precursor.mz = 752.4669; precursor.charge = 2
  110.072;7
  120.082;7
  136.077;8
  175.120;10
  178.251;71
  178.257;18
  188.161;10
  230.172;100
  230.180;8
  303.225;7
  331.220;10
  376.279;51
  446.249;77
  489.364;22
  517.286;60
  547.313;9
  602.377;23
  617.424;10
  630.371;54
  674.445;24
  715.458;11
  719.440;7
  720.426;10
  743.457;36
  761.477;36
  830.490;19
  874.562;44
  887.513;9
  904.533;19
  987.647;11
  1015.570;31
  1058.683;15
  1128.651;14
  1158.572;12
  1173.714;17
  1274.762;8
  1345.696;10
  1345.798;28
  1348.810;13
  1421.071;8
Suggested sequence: (+229.16)-TDAILSGQIK(+229.16) 99%
Mods: a TMT 6/10/11-plex tag on the N-terminus and a TMT 6/10/11-plex tag on K10
Molecular formula: C61[13C]8H120N14[15N]2O20
Theoretical neutral mass: 1502.9074 Da
Error: +7.9 ppm
Explained intensity: 72%
Source protein: Carbon monoxide dehydrogenase (Dhaf_2798, B8FXA3)
Position in protein: 450-459
Specificity: one end was not made by the enzyme
Residues the ladder does not order: none
Assigned peaks: 230.172 -> intact tag, 446.249 -> b2, 517.286 -> b3, 630.371 -> b4, 376.279 -> y1, 874.562 -> y6, 743.457 -> b5, 761.477 -> y5, 1015.570 -> b8, 674.445 -> y4, 602.377 -> a4, 489.364 -> y2, 830.490 -> b6, 1173.714 -> y9, 1058.683 -> y8, 1128.651 -> b9, 715.458 -> a5, 987.647 -> y7, 331.220 -> b1, 617.424 -> y3, 887.513 -> b7, 303.225 -> a1

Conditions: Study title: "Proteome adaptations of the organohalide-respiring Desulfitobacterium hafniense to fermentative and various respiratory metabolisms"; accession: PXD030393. The analysed material came from Desulfitobacterium hafniense DCB-2. Conditions of this sample: strain: DCB-2; material: cells; extract: OFF-Gel peptide fraction; fraction: 04. Protease for the digest: trypsin. Instrument: Orbitrap Fusion Lumos; fragmentation: HCD.